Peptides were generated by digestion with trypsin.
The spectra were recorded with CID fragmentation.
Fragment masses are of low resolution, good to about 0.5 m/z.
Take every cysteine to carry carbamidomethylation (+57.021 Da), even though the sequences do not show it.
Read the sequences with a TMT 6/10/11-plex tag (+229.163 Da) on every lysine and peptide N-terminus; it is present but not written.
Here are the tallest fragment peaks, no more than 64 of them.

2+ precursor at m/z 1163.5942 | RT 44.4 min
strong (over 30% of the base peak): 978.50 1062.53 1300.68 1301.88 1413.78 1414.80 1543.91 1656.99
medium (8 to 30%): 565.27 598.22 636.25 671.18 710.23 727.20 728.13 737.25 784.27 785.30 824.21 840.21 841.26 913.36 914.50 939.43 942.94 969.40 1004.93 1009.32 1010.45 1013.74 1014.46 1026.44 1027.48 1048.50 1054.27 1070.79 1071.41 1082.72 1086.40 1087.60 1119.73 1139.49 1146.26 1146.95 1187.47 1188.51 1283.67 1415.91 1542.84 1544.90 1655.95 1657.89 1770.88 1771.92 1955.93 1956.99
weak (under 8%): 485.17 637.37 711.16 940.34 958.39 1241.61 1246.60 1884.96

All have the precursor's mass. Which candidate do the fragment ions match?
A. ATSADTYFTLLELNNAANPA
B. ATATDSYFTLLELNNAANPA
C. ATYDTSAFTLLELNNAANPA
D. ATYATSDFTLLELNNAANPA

The peptide is ATYATSDFTLLELNNAANPA (D).

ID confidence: confident
Annotation:
565.27	b3
636.25	b4
671.18	y7
737.25	b5
784.27	y8
824.21	b6
913.36	y9
914.50	y9 iso1
939.43	b7
940.34	b7 iso1
1026.44	y10
1027.48	y10 iso1
1086.40	b8
1139.49	y11
1187.47	b9
1300.68	b10
1413.78	b11
1542.84	b12
1655.95	b13